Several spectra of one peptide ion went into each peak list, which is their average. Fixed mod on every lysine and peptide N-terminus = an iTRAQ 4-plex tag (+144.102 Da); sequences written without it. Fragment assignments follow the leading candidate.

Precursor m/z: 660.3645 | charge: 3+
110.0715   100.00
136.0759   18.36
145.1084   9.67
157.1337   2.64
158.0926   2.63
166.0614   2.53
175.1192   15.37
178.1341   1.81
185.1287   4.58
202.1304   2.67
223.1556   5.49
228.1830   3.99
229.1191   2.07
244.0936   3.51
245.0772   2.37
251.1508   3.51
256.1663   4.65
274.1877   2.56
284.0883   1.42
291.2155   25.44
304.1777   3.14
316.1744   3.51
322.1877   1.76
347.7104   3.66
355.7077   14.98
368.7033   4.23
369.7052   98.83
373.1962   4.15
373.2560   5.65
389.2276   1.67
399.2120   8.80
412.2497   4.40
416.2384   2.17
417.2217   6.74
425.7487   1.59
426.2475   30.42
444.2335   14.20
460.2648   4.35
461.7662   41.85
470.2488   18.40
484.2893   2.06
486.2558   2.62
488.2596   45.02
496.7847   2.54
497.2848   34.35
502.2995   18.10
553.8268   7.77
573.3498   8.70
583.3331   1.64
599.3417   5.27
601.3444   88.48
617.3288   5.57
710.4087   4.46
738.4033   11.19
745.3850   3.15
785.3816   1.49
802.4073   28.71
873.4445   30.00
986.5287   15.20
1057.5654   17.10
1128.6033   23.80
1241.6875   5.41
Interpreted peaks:
175.1192: y1+ +R
274.1877: y2+ +V
373.2560: y3+ +V
502.2995: y4+ +E
617.3288: y5+ +D
745.3850: y6+ +Q
373.1962: y6++
802.4073: y7+ +G
873.4445: y8+ +A
986.5287: y9+ +L
1057.5654: y10+ +A
1128.6033: y11+ +A
1241.6875: y12+ +I
202.1304: b1+ +G
316.1744: b2+ +N
417.2217: b3+ +T
488.2596: b4+ +A
601.3444: b5+ +L
738.4033: b6+ +H
369.7052: b6++
426.2475: b7++ +I
461.7662: b8++ +A
497.2848: b9++ +A
553.8268: b10++ +L
158.0926: y1-NH3+
484.2893: y4-H2O+
785.3816: y7-NH3+
399.2120: b3-H2O+
470.2488: b4-H2O+
583.3331: b5-H2O+
389.2276: a3+
460.2648: a4+
573.3498: a5+
710.4087: a6+
157.1337: AL-CO internal
185.1287: AL internal
223.1556: LH-CO internal
229.1191: EV internal
244.0936: QD internal
245.0772: DE internal
251.1508: LH internal
256.1663: IAA internal
322.1877: ALH internal
110.0715: H immonium
145.1084: cleaved tag
Possible identities: {"GNTALHIAALAGQDEVVR": 0.99}
Modifications: only the fixed ones | Calculated mass: 1978.0718 Da | Cleavages seen: 17 of 17

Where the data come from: The sample material stems from Plasmodium falciparum. Tandem mass spectra were obtained by HCD.